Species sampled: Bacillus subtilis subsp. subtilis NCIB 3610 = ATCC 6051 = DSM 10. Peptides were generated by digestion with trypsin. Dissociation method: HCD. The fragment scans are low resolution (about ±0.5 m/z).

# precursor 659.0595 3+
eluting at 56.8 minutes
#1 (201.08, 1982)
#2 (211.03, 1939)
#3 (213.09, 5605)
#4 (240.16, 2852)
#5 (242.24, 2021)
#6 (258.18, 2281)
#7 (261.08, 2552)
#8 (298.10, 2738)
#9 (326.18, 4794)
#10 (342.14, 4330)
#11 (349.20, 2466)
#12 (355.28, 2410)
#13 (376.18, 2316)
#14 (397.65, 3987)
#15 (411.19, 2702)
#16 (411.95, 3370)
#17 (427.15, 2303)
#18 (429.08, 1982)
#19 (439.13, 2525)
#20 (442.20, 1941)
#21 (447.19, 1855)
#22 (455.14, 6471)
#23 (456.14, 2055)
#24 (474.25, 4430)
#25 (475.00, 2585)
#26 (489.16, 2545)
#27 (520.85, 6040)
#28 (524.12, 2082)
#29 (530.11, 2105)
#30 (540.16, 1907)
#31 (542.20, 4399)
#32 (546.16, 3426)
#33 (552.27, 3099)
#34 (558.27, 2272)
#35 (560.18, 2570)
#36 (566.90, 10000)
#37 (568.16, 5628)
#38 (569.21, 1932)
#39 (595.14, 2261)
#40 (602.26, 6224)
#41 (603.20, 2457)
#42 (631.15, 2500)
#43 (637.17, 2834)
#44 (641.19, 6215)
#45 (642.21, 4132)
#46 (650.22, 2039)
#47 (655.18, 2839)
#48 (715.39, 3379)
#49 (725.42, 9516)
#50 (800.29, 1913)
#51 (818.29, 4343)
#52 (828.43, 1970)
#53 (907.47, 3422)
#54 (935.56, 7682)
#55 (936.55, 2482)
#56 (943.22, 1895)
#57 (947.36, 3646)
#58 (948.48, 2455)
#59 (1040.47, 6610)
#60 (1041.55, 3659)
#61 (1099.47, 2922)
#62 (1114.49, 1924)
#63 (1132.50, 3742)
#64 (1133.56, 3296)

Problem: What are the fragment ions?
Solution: [(261.08, "y3 +GGK"), (376.18, "y4 +D"), (489.16, "y5 +I"), (602.26, "y6 +I"), (715.39, "y7 +I"), (828.43, "y8 +L"), (1040.47, "y10 +PD"), (520.85, "y10²⁺"), (213.09, "b2 +VL"), (725.42, "b6"), (411.95, "b7²⁺ +P"), (935.56, "b8 +L"), (631.15, "b11²⁺ +PDL"), (603.20, "y6 isotope"), (936.55, "b8 isotope"), (1041.55, "y10 isotope")]

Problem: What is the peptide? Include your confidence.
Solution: {"VLRENLPLPDLIIIDGGK": "very strong"}